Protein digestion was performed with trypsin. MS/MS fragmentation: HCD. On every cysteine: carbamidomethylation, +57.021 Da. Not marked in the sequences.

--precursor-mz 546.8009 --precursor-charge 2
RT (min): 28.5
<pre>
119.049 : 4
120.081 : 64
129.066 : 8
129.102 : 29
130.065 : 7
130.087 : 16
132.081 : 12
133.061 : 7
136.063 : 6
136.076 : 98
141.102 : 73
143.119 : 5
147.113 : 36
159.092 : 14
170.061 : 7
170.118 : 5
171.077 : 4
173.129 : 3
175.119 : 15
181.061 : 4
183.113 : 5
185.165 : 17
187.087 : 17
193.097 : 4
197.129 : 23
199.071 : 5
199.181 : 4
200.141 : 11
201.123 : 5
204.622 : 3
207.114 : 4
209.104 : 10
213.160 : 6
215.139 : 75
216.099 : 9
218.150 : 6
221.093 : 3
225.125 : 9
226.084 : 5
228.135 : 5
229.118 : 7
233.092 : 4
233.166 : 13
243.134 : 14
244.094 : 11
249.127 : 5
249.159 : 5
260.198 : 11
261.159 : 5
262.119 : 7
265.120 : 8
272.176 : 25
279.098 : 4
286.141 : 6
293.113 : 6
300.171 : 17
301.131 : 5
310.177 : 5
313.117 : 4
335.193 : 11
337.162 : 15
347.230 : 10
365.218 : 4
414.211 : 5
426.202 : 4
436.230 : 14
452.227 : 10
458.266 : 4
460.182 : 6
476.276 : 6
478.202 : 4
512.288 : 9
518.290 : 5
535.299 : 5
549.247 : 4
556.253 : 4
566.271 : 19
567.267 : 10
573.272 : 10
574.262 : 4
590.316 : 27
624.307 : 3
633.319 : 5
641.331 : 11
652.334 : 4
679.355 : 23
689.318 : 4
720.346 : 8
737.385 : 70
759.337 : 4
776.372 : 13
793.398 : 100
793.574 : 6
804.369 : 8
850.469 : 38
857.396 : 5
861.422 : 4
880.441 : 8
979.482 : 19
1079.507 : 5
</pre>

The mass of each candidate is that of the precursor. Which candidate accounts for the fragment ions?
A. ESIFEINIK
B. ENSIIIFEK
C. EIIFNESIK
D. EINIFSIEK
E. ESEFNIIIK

C; EIIFNESIK. Number of matched b and y ions: 2 for A, 2 for B, 8 for C, 4 for D and 2 for E.

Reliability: secure, 99%
Ion assignments: 120.081 -> immonium F, 129.102 -> y1-H2O, 130.087 -> y1-NH3, 147.113 -> y1, 215.139 -> a2, 225.125 -> b2-H2O, 243.134 -> b2, 260.198 -> y2, 347.230 -> y3, 458.266 -> y4-H2O, 476.276 -> y4, 590.316 -> y5, 737.385 -> y6, 850.469 -> y7
Another precursor seems to contribute: AHQVVEDGYEFFAK (3+, m/z 547.26): 209.104 -> b2, 218.150 -> y2, 337.162 -> b3, 365.218 -> y3, 436.230 -> b4, 512.288 -> y4, 535.299 -> b5, 641.331 -> y5, 861.422 -> y7